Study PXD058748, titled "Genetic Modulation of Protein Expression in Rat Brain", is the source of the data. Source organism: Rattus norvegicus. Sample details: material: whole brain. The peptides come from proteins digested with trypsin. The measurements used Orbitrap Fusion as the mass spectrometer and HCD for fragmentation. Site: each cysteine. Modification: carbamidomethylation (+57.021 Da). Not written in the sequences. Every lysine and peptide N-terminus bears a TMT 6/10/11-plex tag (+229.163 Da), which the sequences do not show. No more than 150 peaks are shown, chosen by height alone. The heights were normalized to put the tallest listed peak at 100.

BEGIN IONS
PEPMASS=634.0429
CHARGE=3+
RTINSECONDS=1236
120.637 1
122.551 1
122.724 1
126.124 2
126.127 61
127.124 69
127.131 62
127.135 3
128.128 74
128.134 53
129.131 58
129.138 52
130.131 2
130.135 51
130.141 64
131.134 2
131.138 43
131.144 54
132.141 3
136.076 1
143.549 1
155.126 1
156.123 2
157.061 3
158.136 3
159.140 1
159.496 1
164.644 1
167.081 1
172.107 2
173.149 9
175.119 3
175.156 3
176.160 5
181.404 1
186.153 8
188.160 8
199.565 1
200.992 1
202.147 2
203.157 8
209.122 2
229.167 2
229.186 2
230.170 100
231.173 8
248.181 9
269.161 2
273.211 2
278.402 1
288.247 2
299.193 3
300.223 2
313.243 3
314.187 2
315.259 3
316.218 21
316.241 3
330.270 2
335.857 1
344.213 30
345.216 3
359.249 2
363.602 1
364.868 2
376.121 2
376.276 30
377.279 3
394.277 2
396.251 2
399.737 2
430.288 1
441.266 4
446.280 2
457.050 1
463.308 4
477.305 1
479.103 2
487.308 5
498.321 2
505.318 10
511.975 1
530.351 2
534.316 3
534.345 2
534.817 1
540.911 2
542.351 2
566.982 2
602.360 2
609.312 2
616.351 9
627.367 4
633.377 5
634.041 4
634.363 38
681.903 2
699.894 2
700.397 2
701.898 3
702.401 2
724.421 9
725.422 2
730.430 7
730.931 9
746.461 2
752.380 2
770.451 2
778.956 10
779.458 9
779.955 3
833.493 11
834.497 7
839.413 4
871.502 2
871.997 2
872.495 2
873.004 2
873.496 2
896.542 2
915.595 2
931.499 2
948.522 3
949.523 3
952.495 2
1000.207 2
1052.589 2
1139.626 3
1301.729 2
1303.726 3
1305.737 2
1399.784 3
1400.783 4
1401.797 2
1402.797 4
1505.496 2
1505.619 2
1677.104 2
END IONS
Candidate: NPPGKDSLQEK
Estimated probability: 0.99
Modified residues: only the fixed ones
Elemental formula: C75[13C]12H145N18[15N]3O25
Calculated mass: 1899.1034 Da
Error: +1.8 ppm
Explained intensity: 79%
Bonds covered: 8 of 10
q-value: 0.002
Identified fragments: 126.124 [tag reporter], 126.127 [tag reporter], 127.124 [tag reporter], 127.131 [tag reporter], 127.135 [tag reporter], 128.128 [tag reporter], 128.134 [tag reporter], 129.131 [tag reporter], 129.138 [tag reporter], 130.131 [tag reporter], 130.135 [tag reporter], 130.141 [tag reporter], 131.134 [tag reporter], 131.138 [tag reporter], 131.144 [tag reporter], 132.141 [tag reporter isotope], 230.170 [whole tag], 231.173 [whole tag isotope], 316.218 [a1], 344.213 [b1], 345.216 [b1 isotope], 359.249 [y1-NH3], 376.276 [y1], 377.279 [y1 isotope], 441.266 [b2], 487.308 [y2-H2O], 505.318 [y2], 534.316 [b6++], 534.817 [b6++ isotope], 616.351 [y3-NH3], 627.367 [internal PGKD], 634.041 [precursor+++], 681.903 [y8++], 724.421 [internal PPGKD], 725.422 [internal PPGKD isotope], 730.430 [y9++], 730.931 [y9++ isotope], 746.461 [y4], 770.451 [y10-NH3++], 778.956 [y10++], 779.458 [y10++ isotope], 779.955 [y10++ 2nd isotope], 833.493 [y5], 834.497 [y5 isotope], 931.499 [y6-NH3], 948.522 [y6], 949.523 [y6 isotope]